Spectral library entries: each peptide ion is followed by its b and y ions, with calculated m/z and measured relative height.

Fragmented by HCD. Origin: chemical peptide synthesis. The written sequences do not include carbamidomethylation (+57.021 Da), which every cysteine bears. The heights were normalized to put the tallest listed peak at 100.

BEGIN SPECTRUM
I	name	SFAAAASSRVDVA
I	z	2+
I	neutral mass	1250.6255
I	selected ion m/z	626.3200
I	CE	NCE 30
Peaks
(875.458, 100%) y9
(804.421, 99%) y8
(733.384, 70%) y7
(946.495, 51%) y10
(306.145, 36%) b3
(377.182, 34%) b4
(1063.517, 27%) b11
(646.352, 23%) y6
(448.219, 18%) b5
(189.123, 12%) y2
(559.320, 8%) y5
(849.421, 7%) b9
(235.108, 6%) b2
(532.262, 6%) b11^2
(948.490, 6%) b10
(519.256, 5%) b6
(425.214, 2%) b9^2
(581.796, 2%) b12^2
END SPECTRUM

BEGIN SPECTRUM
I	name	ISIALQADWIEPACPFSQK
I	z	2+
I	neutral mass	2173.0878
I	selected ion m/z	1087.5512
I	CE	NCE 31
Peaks
(934.445, 100%) y8
(606.325, 65%) y5
(1063.488, 43%) y9
(385.245, 37%) b4
(1176.572, 25%) y10
(766.355, 17%) y6
(201.123, 15%) b2
(362.203, 15%) y3
(1362.651, 11%) y11
(1477.678, 11%) y12
(314.207, 10%) b3
(1548.715, 9%) y13
(498.329, 8%) b5
(812.451, 8%) b8
(147.113, 7%) y1
(998.531, 7%) b9
(626.387, 6%) b6
(697.424, 4%) b7
(837.392, 3%) y7
(509.272, 2%) y4
(895.433, 2%) y15^2
(1676.774, 2%) y14
END SPECTRUM

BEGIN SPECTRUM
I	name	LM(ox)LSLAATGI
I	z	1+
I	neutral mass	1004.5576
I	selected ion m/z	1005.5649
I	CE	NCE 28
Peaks
(261.127, 100%) b2
(461.243, 81%) b4
(645.364, 61%) b6
(374.211, 53%) b3
(716.401, 52%) b7
(574.327, 31%) b5
(817.449, 28%) b8
(545.329, 16%) y6
(290.171, 13%) y3
(874.470, 13%) b9
(361.208, 9%) y4
(632.361, 9%) y7
(745.445, 9%) y8
(432.245, 7%) y5
END SPECTRUM

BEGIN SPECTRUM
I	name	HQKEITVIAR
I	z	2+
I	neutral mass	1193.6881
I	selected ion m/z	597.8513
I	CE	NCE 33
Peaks
(929.578, 100%) y8
(266.125, 50%) b2
(801.483, 41%) y7
(1057.636, 33%) y9
(672.440, 23%) y6
(175.119, 21%) y1
(559.356, 17%) y5
(465.293, 5%) y8^2
(529.322, 5%) y9^2
(359.240, 3%) y3
(246.156, 2%) y2
(394.220, 2%) b3
(458.309, 2%) y4
(636.346, 2%) b5
(836.462, 2%) b7
END SPECTRUM

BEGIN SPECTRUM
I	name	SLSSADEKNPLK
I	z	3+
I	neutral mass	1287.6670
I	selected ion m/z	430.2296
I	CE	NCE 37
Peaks
(357.250, 100%) y3
(147.113, 91%) y1
(843.457, 49%) y7
(201.123, 48%) b2
(471.293, 46%) y4
(914.494, 32%) y8
(599.388, 31%) y5
(728.430, 30%) y6
(260.197, 25%) y2
(457.751, 21%) y8^2
(501.267, 20%) y9^2
(422.232, 17%) y7^2
(544.783, 11%) y10^2
(364.719, 9%) y6^2
(288.155, 3%) b3
(1001.526, 3%) y9
END SPECTRUM

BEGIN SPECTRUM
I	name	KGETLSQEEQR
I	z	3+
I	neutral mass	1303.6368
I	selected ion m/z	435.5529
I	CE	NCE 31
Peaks
(561.263, 100%) y4
(303.178, 60%) y2
(432.220, 57%) y3
(416.214, 53%) b4
(529.298, 48%) b5
(689.321, 30%) y5
(175.119, 26%) y1
(776.353, 23%) y6
(616.330, 13%) b6
(315.166, 12%) b3
(744.389, 8%) b7
(186.124, 5%) b2
(308.669, 4%) b6^2
(873.431, 3%) b8
END SPECTRUM